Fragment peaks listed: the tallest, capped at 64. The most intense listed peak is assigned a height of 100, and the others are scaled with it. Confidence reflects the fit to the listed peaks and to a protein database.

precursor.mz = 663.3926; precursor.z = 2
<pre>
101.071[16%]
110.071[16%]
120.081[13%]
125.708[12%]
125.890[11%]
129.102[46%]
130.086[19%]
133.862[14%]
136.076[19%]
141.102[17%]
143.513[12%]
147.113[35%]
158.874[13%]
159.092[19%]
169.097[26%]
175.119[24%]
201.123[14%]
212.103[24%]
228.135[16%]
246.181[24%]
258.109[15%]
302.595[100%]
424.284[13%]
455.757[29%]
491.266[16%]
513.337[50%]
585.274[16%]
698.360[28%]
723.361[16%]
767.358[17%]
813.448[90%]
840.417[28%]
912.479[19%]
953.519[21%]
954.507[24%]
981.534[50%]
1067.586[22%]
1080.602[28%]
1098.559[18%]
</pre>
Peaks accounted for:
813.448	b7
981.534	b9
513.337	y5
129.102	y1-H2O
147.113	y1
455.757	b8++
1080.602	b10
246.181	y2
130.086	y1-NH3
491.266	b9++
Potential peptides:
1. IRLDVTDPAVVK, highly likely
Modified residues: none
Molecular formula: C59H104N16O18
From protein: asparagine--tRNA ligase (ASPBRDRAFT_37760, A0A1L9UV53)
Location: 125-136
Order not shown by the fragments: I1-D7

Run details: The sample was sourced from Aspergillus brasiliensis CBS 101740. Sample details: strain: CBS 101740; material: conidia; treatment: untreated control; dose: 0 J/cm2. Proteolysis: trypsin. MS used: Q Exactive HF.